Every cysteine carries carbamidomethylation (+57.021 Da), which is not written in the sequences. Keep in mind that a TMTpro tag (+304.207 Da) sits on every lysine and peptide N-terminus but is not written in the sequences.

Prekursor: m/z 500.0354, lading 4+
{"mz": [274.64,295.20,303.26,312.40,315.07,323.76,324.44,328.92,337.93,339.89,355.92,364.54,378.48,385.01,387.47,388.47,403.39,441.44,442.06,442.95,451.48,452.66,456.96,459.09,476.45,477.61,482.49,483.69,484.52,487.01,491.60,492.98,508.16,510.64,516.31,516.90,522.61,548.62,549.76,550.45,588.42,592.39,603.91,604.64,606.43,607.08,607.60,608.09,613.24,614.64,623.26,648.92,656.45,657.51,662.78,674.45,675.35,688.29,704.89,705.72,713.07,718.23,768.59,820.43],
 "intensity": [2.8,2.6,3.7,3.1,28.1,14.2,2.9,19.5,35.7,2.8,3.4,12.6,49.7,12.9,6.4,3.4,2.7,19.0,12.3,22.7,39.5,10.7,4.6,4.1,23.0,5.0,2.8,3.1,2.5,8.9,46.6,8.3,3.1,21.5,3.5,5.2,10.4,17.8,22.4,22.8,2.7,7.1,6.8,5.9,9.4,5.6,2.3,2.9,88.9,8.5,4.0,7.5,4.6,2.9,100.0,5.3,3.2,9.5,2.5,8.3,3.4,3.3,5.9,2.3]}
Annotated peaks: -
Possible peptides: no confident match
Measured neutral mass: 1996.112 Da

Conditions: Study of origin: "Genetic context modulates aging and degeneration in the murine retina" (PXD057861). Source organism: Mus musculus. Half retinas extracted in methanol:acetonitrile:water, protein pellets resolubilized, reduced, alkylated, trypsin digested, C18 cleaned, TMTpro 16-plex labelled with pooled carrier; nanoLC 180 min on Orbitrap Eclipse with FAIMS, SPS MS3 real-time search, positive mode. Digestion was done with trypsin. Acquisition: CID on Orbitrap Eclipse. Fragment masses are of low resolution, good to about 0.5 m/z.